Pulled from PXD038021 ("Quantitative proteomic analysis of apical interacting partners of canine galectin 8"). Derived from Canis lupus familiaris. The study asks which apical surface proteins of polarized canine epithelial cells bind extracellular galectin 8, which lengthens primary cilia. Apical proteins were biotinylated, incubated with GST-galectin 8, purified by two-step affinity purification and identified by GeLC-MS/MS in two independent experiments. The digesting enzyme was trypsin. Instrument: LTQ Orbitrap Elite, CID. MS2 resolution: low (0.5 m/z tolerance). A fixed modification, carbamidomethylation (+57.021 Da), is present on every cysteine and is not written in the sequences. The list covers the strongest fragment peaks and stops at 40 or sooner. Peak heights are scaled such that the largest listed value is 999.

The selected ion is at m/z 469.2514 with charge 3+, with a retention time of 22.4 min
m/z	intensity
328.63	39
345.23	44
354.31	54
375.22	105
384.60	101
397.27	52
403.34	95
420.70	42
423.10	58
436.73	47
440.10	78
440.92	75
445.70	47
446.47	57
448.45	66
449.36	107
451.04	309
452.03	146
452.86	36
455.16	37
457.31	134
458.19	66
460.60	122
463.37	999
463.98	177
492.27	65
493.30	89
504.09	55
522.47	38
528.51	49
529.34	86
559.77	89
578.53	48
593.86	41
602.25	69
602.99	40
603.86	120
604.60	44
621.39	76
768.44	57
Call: QAAEKEKEFVAR
Match probability: 0.99
Formula: C61H100N18O20; Calculated mass: 1404.7361 Da; Cleavages seen: 5 of 11; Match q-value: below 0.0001; Observed mass: 1404.732 Da; Residues whose order the peaks leave open: Q1-A2, A3-E6, V10-R12
Peak assignments:
y3 +VAR	345.23
y4 +F	492.27
y5 +E	621.39
y6²⁺ +K	375.22
y10²⁺	603.86
prec-H2O³⁺	463.37